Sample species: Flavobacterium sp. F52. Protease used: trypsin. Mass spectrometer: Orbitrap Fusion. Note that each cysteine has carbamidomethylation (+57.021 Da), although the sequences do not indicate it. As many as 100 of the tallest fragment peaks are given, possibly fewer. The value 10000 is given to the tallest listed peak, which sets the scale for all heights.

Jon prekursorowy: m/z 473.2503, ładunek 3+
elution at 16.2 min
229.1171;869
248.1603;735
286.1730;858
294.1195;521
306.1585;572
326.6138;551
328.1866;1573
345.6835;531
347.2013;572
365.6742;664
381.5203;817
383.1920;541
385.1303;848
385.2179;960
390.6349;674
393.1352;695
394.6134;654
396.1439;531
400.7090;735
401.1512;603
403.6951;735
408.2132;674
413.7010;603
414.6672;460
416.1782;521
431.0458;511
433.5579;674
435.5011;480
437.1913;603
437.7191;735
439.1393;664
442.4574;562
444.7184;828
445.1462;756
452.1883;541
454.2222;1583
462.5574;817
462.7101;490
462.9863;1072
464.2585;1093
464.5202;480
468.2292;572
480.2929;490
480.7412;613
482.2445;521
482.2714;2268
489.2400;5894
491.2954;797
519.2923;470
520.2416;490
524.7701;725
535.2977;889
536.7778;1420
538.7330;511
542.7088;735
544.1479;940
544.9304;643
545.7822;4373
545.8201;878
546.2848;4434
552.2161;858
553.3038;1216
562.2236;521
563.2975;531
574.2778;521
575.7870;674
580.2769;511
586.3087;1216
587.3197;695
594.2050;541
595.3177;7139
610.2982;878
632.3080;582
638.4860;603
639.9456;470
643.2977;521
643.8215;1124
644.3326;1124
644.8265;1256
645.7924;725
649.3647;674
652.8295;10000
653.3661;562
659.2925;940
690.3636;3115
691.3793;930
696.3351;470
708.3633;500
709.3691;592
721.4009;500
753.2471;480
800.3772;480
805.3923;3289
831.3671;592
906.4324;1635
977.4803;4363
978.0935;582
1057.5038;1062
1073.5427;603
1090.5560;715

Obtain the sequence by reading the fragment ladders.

In neutral form, the 3+ precursor at m/z 473.2503 has a mass of 1416.729 Da.

With water plus a proton (19.018) as the starting point, the y ladder from the C-terminus reads:
y2 248.1603: +229.1425 = a gap, perhaps K + T
y3 385.2179: +137.0576 = H
y4 482.2714: +97.0535 = P
y5 553.3038: +71.0324 = A
y6 690.3636: +137.0598 = H
y7 805.3923: +115.0287 = D
y8 906.4324: +101.0401 = T
y9 977.4803: +71.0479 = A
y10 1090.5560: +113.0757 = L/I
The last y ion falls 327.18 short of MH+, which corresponds to a gap that this step does not resolve

b series, reading in from the N-terminus, initial value a proton (1.007):
b2 229.1171: +228.1098 = a gap, perhaps D + L/I, or E + V, or M + P
b3 328.1866: +99.0695 = V

These steps get as far as [gap 228.1098]VLATDHAPH[gap 229.1425], leaving the gaps open. Each L may be isoleucine.

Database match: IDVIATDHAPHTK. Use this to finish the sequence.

ID weighs 228.111, for the gap of 228.1098.
TK weighs 229.143, for the gap of 229.1425.
Total: 1416.736 Da calculated, 1416.729 Da from the precursor.

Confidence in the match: confident
Ion assignments: 229.1171 b2 | 248.1603 y2 | 286.1730 int IAT | 328.1866 b3 | 345.6835 y6++ | 385.2179 y3 | 444.7184 y8-H2O++ | 464.2585 y4-H2O | 482.2714 y4 | 489.2400 y9++ | 535.2977 y5-H2O | 536.7778 y10-H2O++ | 545.7822 y10++ | 546.2848 y10++ 13C | 553.3038 y5 | 586.3087 y11-H2O++ | 595.3177 y11++ | 643.8215 y12-H2O++ | 652.8295 y12++ | 690.3636 y6 | 709.3691 prec++ | 805.3923 y7 | 906.4324 y8 | 977.4803 y9 | 1073.5427 y10-NH3 | 1090.5560 y10